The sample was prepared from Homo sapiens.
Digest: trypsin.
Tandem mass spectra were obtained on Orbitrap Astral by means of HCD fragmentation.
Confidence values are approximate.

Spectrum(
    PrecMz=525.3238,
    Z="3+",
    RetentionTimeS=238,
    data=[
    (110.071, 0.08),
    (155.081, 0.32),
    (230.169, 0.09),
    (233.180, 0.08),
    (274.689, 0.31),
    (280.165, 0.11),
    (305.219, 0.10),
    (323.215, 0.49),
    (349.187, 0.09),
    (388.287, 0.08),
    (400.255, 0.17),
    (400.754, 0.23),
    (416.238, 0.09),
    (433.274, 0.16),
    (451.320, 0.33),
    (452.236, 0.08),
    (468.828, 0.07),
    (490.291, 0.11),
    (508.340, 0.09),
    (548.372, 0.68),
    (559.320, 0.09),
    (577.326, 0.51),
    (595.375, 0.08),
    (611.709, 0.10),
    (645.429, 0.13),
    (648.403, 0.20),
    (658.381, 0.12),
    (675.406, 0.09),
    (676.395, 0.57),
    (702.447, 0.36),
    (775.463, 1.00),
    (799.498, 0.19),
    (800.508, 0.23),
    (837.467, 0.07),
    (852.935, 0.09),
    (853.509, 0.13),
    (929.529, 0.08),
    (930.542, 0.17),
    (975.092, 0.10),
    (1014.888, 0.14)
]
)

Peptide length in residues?
Peptide length = 10 residues.

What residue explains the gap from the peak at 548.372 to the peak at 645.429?
Between the peaks lies a gap of 97.057, matching proline (P), for which the residue mass is 97.053.

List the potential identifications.
(+304.21)-QGSVVPGPPK(+304.21)
Assignment confidence: 99%
Other contenders: nothing close

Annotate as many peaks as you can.
ion	m/z
int(PG)	155.081
y2 2+	274.689
y3 2+	323.215
int(PGPP)	349.187
y5 2+	400.255
b1	433.274
y1	451.320
b2	490.291
y2	548.372
b3-H2O	559.320
b3	577.326
y3	645.429
a4	648.403
b4-H2O	658.381
b4	676.395
y4	702.447
b5	775.463
y5	799.498
b7	929.529

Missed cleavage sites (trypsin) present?
The peptide contains none.

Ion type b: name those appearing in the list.
b1, b2, b3, b4, b5 and b7.

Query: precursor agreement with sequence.
Theoretical m/z = 525.3234, thus error = +0.7 ppm.